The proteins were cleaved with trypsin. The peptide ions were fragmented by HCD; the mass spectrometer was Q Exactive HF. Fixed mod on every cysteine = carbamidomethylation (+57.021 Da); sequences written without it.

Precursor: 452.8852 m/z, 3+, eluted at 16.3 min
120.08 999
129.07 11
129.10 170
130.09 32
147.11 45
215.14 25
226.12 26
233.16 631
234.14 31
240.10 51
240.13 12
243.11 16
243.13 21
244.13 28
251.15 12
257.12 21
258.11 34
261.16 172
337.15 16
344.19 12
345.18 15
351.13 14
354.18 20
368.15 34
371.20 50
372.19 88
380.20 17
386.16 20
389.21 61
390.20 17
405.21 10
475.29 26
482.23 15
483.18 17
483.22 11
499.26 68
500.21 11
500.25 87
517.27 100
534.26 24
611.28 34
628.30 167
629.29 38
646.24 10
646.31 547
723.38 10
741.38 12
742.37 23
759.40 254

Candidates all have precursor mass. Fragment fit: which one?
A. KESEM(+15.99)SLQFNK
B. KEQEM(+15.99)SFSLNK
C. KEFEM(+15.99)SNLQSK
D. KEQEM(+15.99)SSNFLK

The answer is C, KEFEM(+15.99)SNLQSK.

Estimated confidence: 99%
Peak assignments: 120.08: imm(F); 759.40: y7-CH4SO+; 129.10: y1-H2O+; 147.11: y1+; 130.09: y1-NH3+; 234.14: y2+; 475.29: y4+; 534.26: b4+; 345.18: y3-NH3+; 240.13: b2-H2O+; 344.19: y3-H2O+; 405.21: b3+